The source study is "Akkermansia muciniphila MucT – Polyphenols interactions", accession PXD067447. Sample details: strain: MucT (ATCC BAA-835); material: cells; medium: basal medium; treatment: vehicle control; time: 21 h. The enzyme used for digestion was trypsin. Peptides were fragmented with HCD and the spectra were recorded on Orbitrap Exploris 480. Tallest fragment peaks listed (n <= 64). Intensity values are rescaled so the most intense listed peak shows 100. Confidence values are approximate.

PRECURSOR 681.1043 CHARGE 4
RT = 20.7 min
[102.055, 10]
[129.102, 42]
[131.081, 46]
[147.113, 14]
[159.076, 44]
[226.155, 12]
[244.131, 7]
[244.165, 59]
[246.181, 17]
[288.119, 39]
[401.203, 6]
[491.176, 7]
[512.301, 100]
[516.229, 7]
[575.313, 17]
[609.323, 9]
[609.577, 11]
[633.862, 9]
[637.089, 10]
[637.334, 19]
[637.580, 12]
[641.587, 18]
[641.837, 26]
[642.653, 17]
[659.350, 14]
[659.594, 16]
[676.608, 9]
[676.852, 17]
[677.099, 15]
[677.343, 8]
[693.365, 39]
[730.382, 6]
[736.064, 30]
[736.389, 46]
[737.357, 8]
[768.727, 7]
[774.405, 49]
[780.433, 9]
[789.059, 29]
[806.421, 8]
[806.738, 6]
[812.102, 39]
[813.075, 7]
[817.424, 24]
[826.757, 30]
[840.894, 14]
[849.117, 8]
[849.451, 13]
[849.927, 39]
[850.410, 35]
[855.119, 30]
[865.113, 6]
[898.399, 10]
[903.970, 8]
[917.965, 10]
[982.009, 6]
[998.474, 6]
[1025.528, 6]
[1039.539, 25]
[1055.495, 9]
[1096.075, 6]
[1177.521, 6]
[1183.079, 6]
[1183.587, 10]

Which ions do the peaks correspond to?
{"y1+ +K": 147.113, "y2+ +P": 244.165, "y9++": 512.301, "y11++ +KD": 633.862, "y14+++ +WRD": 575.313, "y17++ +PQE": 1039.539, "y17+++": 693.365, "y18+++ +K": 736.064, "y19+++ +D": 774.405, "y20+++ +L": 812.102, "y20++++": 609.323, "y21+++ +E": 855.119, "y21++++": 641.587, "y22++++ +A": 659.350, "b2+ +SA": 159.076, "b3+ +E": 288.119, "b4+ +L": 401.203, "b5+ +D": 516.229, "b9+": 998.474, "b20++": 1183.079, "b20+++": 789.059, "b21+++ +L": 826.757, "y1-H2O+": 129.102, "y2-H2O+": 226.155, "y16-H2O++": 982.009, "a2+": 131.081, "parent-H2O++++": 676.608, "parent-NH3++++": 676.852, "internal DK": 244.131, "Imm-E": 102.055, "y20++++ isotope": 609.577, "y21++++ isotope": 641.837, "parent-NH3++++ isotope": 677.099, "b20++ isotope": 1183.587}

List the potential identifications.
SAELDKPQEWRDKDGRLPENLPK (99%)